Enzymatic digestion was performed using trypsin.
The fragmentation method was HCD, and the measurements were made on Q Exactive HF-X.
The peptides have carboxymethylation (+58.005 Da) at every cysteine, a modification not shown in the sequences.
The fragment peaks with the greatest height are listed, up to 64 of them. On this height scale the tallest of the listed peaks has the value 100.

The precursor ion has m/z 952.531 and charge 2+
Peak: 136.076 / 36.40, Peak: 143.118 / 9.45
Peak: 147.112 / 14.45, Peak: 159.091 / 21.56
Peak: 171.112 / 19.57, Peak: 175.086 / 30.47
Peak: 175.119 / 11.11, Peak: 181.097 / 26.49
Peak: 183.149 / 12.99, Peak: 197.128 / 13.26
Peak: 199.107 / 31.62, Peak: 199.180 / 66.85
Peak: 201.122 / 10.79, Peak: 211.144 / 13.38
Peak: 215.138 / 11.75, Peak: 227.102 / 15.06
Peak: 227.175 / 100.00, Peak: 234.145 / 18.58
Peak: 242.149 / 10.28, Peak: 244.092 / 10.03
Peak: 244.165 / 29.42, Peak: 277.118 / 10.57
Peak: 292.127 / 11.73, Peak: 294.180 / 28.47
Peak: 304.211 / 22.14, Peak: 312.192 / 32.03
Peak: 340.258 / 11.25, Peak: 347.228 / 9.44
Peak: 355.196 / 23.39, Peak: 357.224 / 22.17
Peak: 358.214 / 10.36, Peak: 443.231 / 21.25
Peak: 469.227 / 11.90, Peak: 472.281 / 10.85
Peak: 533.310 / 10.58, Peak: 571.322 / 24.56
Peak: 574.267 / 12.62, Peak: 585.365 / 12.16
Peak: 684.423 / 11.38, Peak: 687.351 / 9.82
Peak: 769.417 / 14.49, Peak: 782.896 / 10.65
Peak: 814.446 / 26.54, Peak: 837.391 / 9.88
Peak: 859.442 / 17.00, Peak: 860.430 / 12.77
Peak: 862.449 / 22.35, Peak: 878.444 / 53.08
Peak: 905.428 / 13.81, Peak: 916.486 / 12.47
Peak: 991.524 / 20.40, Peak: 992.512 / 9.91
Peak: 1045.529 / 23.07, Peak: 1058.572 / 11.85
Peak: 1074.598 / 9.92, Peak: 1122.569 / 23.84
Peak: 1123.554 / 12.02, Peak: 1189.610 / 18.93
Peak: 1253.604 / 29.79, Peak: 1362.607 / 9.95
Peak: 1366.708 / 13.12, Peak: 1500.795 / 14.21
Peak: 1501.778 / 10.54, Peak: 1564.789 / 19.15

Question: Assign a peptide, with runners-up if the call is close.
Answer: IILPTIMMLPTM[+15.9949]WLSK
Probability correct: 99%
Could also be: none found

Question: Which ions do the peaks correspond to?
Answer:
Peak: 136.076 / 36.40 ?, Peak: 143.118 / 9.45 ?
Peak: 147.112 / 14.45 y1, Peak: 159.091 / 21.56 W immonium
Peak: 171.112 / 19.57 ?, Peak: 175.086 / 30.47 ?
Peak: 175.119 / 11.11 ?, Peak: 181.097 / 26.49 ?
Peak: 183.149 / 12.99 ?, Peak: 197.128 / 13.26 ?
Peak: 199.107 / 31.62 ?, Peak: 199.180 / 66.85 a2
Peak: 201.122 / 10.79 ?, Peak: 211.144 / 13.38 ?
Peak: 215.138 / 11.75 ?, Peak: 227.102 / 15.06 ?
Peak: 227.175 / 100.00 b2, Peak: 234.145 / 18.58 y2
Peak: 242.149 / 10.28 ?, Peak: 244.092 / 10.03 ?
Peak: 244.165 / 29.42 ?, Peak: 277.118 / 10.57 ?
Peak: 292.127 / 11.73 ?, Peak: 294.180 / 28.47 internal LPT-H2O
Peak: 304.211 / 22.14 ?, Peak: 312.192 / 32.03 internal LPT
Peak: 340.258 / 11.25 b3, Peak: 347.228 / 9.44 y3
Peak: 355.196 / 23.39 ?, Peak: 357.224 / 22.17 ?
Peak: 358.214 / 10.36 ?, Peak: 443.231 / 21.25 internal PTIM
Peak: 469.227 / 11.90 ?, Peak: 472.281 / 10.85 ?
Peak: 533.310 / 10.58 y4, Peak: 571.322 / 24.56 ?
Peak: 574.267 / 12.62 internal PTIMM, Peak: 585.365 / 12.16 ?
Peak: 684.423 / 11.38 ?, Peak: 687.351 / 9.82 internal PTIMML
Peak: 769.417 / 14.49 ?, Peak: 782.896 / 10.65 y13++
Peak: 814.446 / 26.54 y7-CH4SO, Peak: 837.391 / 9.88 ?
Peak: 859.442 / 17.00 ?, Peak: 860.430 / 12.77 y7-H2O
Peak: 862.449 / 22.35 ?, Peak: 878.444 / 53.08 y7
Peak: 905.428 / 13.81 ?, Peak: 916.486 / 12.47 ?
Peak: 991.524 / 20.40 y8, Peak: 992.512 / 9.91 ?
Peak: 1045.529 / 23.07 ?, Peak: 1058.572 / 11.85 y9-CH4SO
Peak: 1074.598 / 9.92 ?, Peak: 1122.569 / 23.84 y9
Peak: 1123.554 / 12.02 ?, Peak: 1189.610 / 18.93 y10-CH4SO
Peak: 1253.604 / 29.79 y10, Peak: 1362.607 / 9.95 ?
Peak: 1366.708 / 13.12 y11, Peak: 1500.795 / 14.21 y13-CH4SO
Peak: 1501.778 / 10.54 ?, Peak: 1564.789 / 19.15 y13

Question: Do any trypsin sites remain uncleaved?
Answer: Count: 0.

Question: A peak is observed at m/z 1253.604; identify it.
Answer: For m/z 1253.604, the assignment is y10: the last 10 residues (MMLPTMWLSK), charge 1+.

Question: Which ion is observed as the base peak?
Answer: The annotation at m/z 227.175 is b2, which stands for the first 2 residues (II), charge 1+.